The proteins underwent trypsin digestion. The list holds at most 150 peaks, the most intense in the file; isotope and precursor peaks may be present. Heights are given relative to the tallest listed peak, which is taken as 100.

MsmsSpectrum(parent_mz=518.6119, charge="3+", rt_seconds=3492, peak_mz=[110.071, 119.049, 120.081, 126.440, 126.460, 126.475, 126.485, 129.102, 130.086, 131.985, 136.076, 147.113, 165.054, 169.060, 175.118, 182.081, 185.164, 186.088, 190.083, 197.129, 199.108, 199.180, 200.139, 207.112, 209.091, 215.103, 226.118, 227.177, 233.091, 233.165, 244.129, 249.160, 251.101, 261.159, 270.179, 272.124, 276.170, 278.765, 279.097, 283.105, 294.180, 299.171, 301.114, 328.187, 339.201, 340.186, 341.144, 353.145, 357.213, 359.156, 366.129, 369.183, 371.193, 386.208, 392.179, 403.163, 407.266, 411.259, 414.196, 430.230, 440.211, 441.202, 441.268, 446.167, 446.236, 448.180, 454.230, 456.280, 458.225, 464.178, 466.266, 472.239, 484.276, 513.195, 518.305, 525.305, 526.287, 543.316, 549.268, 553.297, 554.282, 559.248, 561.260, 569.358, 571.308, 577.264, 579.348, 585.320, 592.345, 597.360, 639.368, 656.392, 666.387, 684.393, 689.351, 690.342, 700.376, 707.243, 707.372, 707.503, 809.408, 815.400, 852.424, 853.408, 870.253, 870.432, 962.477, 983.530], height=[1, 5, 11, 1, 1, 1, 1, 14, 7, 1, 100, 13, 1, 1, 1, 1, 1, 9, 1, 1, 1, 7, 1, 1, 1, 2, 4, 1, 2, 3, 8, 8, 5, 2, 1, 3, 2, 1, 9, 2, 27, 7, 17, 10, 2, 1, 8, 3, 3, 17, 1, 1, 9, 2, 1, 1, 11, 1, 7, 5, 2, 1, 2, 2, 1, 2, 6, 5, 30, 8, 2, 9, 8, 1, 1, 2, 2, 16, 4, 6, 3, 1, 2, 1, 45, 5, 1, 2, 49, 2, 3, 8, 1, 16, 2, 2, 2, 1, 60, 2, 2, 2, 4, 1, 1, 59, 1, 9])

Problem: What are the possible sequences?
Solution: DKDVILYDGQIFK, very strong

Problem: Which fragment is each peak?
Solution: 120.081 [imm(F)] | 129.102 [y1-H2O] | 130.086 [y1-NH3] | 136.076 [imm(Y)] | 147.113 [y1] | 186.088 [internal GQ] | 199.180 [internal IL-CO] | 215.103 [internal DV] | 226.118 [b2-H2O] | 227.177 [internal IL] | 233.165 [internal IF-CO] | 244.129 [b2] | 251.101 [internal YD-CO] | 261.159 [internal IF] | 276.170 [y2-H2O] | 279.097 [internal YD] | 294.180 [y2] | 299.171 [internal GQI] | 301.114 [internal DGQ] | 328.187 [internal DVI] | 341.144 [b3-H2O] | 359.156 [b3] | 392.179 [internal LYD] | 407.266 [y3] | 414.196 [internal DGQI] | 430.230 [a4] | 440.211 [b4-H2O] | 441.202 [b4-NH3] | 441.268 [internal DVIL] | 446.236 [internal GQIF] | 456.280 [internal KDVI] | 458.225 [b4] | 464.178 [internal YDGQ] | 543.316 [a5] | 553.297 [b5-H2O] | 554.282 [b5-NH3] | 571.308 [b5] | 592.345 [y5] | 656.392 [a6] | 666.387 [b6-H2O] | 684.393 [b6] | 690.342 [y6-NH3] | 707.372 [y6] | 852.424 [y7-H2O] | 853.408 [y7-NH3] | 870.432 [y7] | 962.477 [b8]

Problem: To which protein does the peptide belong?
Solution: Snf7-domain-containing protein (SMACR_07161, A0A8S8ZM16), residues 234 to 246.

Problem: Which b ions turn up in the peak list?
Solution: b2, b3, b4, b5, b6 and b8.